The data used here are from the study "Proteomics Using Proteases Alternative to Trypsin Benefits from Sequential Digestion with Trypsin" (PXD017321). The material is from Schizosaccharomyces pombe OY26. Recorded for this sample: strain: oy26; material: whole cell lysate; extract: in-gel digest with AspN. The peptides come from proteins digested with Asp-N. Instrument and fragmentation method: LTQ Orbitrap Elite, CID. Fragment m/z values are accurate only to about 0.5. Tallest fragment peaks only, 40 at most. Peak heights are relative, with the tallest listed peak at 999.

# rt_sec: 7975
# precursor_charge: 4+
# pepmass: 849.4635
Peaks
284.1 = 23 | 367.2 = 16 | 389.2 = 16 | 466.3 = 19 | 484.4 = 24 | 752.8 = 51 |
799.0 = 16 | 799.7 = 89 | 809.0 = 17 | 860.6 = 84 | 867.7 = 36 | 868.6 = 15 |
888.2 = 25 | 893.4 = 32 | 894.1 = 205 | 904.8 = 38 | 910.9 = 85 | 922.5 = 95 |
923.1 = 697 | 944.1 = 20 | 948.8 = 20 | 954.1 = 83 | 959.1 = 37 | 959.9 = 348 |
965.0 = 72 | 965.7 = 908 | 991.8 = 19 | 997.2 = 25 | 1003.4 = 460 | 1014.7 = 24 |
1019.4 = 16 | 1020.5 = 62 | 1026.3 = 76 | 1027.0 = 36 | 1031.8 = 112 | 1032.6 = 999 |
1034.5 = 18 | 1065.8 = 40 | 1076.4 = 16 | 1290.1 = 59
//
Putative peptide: DSVSLQSTPSELITSQLTRIAKSLSSVLMRF (0.90)
Modified residues: none
Formula: C147H252N40O49S
Monoisotopic mass: 3393.8178 Da
Intensity explained: 18%
Cleavages seen: 4 of 30
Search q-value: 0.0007
Observed mass: 3393.825 Da
Fragment annotation: 389.2 [b4] | 484.4 [b5-H2O] | 894.1 [b17 2+] | 910.9 [b26 3+] | 922.5 [y25 3+] | 1003.4 [y27 3+]